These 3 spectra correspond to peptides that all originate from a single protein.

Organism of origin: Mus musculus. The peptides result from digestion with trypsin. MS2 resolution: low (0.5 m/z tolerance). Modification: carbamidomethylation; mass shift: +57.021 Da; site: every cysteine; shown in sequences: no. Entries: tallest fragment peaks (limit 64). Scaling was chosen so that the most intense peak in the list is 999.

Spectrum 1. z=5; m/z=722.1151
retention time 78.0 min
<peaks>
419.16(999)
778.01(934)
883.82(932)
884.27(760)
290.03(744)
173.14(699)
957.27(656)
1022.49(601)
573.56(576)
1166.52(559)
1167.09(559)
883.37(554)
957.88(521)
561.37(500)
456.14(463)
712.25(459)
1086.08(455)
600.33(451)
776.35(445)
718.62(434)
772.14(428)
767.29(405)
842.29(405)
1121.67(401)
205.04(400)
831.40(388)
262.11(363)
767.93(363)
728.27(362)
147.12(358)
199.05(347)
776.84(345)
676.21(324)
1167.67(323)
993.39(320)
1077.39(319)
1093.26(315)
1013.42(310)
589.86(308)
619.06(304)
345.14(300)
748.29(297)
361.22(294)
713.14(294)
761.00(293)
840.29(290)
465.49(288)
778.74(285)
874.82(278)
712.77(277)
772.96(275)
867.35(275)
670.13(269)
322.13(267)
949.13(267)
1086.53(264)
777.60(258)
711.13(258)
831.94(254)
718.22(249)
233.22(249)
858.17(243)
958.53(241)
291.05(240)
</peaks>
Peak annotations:
* 147.12 = y1 +K
* 345.14 = y3 +VV
* 776.35 = y6 +FRQ
* 993.39 = y8 +GC
* 1121.67 = y9 +K
* 840.29 = y14++
* 883.82 = y15++ +S
* 957.27 = y16++ +F
* 1086.08 = y18++ +EE
* 1166.52 = y19++ +C
* 778.01 = y19+++
* 600.33 = b5
* 728.27 = b6 +Q
* 842.29 = b7 +N
* 465.49 = b8++ +S
* 1093.26 = b18++
* 711.13 = b6-NH3
Ranked matches:
  STCHNQNSM[Oxidation]SICEEFSQQADDKGCFRQVVK | near certain, 99%

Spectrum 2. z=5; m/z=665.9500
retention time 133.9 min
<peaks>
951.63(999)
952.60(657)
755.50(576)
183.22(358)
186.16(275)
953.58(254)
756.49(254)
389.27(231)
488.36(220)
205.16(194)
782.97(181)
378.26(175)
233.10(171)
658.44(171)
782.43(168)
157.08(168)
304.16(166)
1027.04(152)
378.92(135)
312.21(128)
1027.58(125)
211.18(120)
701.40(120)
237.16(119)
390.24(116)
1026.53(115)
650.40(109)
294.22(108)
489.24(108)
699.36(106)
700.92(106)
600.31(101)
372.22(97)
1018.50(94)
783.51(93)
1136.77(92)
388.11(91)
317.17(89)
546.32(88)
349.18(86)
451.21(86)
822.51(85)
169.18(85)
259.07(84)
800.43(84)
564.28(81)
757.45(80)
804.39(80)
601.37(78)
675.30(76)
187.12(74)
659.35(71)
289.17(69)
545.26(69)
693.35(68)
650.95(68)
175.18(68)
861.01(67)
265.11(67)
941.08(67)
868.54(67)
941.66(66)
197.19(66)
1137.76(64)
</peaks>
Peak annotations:
* 175.18 = y1 +R
* 389.27 = y3 +TL
* 488.36 = y4 +V
* 658.44 = y6 +GL
* 755.50 = y7 +P
* 378.26 = y7++
* 951.63 = y9 +PV
* 1136.77 = y11 +GK
* 650.40 = y12++ +Y
* 700.92 = y13++ +T
* 782.43 = y14++ +Y
* 1027.04 = y19++
* 233.10 = b2 +TM
* 304.16 = b3 +A
* 451.21 = b4 +F
* 564.28 = b5 +L
* 693.35 = b6 +E
* 822.51 = b7 +E
* 372.22 = y3-NH3
* 546.32 = b5-H2O
* 675.30 = b6-H2O
* 804.39 = b7-H2O
* 205.16 = a2
* 659.35 = y6 13C
* 756.49 = y7 13C
* 952.60 = y9 13C
* 1137.76 = y11 13C
Ranked matches:
  TMAFLEEELPITACGVYTYGKPVPGLVTLR | near certain, 99%

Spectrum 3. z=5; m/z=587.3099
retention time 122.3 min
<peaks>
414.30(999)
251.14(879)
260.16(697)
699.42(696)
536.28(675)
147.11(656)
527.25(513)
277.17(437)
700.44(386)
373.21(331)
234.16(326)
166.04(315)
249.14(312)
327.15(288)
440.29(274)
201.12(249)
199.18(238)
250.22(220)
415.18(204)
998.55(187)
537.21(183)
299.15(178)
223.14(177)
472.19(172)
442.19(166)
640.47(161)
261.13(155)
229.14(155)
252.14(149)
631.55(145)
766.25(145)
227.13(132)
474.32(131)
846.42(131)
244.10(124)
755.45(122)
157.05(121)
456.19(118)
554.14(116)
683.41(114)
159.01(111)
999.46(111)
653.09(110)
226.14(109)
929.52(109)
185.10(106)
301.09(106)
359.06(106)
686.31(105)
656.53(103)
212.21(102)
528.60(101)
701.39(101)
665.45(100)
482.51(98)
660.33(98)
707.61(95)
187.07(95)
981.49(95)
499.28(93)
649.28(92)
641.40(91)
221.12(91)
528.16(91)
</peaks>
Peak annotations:
* 147.11 = y1 +K
* 260.16 = y2 +I
* 373.21 = y3 +L
* 536.28 = y4 +Y
* 699.42 = y5 +Y
* 846.42 = y6 +F
* 474.32 = y7++ +T
* 251.14 = b2 +IH
* 414.30 = b3 +Y
* 527.25 = b4 +L
* 640.47 = b5 +L
* 442.19 = b7++ +NE
* 998.55 = b8 +D
* 981.49 = b8-NH3
* 223.14 = a2
* 499.28 = a4
* 929.52 = y7-H2O or b22+++
* 415.18 = b3 13C
* 528.16 = b4 13C
* 537.21 = y4 13C
* 700.44 = y5 13C
* 999.46 = b8 13C
Ranked matches:
  IHYLLNEDIM[Oxidation]KNEKDLTFYYLIK | near certain, 99%

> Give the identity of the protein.
Pregnancy zone protein (Pzp, Q61838).

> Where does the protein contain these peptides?
TMAFLEEELPITACGVYTYGKPVPGLVTLR (236-265), STCHNQNSMSICEEFSQQADDKGCFRQVVK (275-304), IHYLLNEDIMKNEKDLTFYYLIK (477-499).

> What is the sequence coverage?
They account for 83 of the protein's 1495 residues (6%).